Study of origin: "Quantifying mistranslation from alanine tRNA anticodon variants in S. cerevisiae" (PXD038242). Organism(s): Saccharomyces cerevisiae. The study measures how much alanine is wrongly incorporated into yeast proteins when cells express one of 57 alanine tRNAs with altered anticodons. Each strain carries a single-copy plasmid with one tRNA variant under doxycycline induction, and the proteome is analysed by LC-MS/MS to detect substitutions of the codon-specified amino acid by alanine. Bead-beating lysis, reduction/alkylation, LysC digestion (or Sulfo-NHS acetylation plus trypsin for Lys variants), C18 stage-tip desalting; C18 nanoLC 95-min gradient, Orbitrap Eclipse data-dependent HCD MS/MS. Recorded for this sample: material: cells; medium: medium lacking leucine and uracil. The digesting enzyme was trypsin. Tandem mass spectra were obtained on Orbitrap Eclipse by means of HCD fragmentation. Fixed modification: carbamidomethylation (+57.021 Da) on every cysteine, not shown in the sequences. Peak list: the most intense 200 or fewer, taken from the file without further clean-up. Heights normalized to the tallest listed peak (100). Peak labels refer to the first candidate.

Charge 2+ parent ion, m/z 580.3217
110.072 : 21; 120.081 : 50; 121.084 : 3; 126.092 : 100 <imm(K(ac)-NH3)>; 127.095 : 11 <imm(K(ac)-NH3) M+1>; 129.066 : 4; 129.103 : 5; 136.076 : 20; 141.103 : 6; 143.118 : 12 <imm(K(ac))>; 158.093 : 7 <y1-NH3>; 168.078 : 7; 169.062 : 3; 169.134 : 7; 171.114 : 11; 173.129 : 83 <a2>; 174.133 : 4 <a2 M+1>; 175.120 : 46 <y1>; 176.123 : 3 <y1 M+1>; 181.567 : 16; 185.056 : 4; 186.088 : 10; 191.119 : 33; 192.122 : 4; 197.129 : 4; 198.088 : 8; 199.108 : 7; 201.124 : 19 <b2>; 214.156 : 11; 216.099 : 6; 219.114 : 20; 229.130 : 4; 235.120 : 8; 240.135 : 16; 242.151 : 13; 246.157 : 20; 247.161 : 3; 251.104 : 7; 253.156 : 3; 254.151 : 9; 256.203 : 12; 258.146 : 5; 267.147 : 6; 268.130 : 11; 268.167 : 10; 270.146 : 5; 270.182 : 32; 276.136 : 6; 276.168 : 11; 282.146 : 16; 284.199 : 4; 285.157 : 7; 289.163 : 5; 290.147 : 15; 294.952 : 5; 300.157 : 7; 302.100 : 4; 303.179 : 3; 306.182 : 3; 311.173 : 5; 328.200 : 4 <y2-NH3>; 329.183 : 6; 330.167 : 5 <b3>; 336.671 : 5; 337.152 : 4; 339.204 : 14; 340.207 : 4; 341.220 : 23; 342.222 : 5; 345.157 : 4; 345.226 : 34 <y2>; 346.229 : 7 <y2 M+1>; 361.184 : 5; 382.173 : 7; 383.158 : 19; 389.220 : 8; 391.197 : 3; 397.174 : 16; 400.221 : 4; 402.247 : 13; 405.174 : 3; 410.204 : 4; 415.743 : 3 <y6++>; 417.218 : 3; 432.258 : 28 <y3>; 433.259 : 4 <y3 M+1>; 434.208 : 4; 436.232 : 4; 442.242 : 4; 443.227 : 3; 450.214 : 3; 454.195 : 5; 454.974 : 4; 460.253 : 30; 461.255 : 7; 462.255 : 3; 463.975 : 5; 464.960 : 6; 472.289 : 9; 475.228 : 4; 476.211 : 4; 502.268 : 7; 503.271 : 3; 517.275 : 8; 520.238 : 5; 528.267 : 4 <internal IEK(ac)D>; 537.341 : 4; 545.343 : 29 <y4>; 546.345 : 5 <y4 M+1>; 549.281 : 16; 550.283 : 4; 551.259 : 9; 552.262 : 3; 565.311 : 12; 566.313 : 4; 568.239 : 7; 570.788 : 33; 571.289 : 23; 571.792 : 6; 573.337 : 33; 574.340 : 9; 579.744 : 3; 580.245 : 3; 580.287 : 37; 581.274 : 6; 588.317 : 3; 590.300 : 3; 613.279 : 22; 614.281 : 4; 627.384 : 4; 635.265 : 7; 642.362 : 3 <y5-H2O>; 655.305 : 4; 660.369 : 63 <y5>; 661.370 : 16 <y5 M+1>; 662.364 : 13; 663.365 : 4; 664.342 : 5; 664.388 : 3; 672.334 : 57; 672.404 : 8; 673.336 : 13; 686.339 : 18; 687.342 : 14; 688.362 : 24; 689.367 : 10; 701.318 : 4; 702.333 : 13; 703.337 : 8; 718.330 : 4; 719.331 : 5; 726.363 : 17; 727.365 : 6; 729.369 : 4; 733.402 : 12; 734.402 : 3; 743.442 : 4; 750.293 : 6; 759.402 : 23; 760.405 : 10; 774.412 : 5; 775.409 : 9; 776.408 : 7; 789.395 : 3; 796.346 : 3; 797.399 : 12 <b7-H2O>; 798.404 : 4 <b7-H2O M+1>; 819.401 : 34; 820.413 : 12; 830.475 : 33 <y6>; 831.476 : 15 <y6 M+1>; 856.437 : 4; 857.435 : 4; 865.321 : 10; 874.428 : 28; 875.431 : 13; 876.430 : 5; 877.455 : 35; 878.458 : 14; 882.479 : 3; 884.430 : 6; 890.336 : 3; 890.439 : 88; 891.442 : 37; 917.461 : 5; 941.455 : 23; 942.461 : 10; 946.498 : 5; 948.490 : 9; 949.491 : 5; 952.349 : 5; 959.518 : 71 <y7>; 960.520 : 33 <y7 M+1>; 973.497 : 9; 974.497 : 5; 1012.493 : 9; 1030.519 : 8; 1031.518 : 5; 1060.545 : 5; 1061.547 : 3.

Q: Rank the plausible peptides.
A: SIEK(ac)DLSK(ac)R (strong, 90%)

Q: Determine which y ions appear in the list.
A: y1, y2, y3, y4, y5, y6 and y7.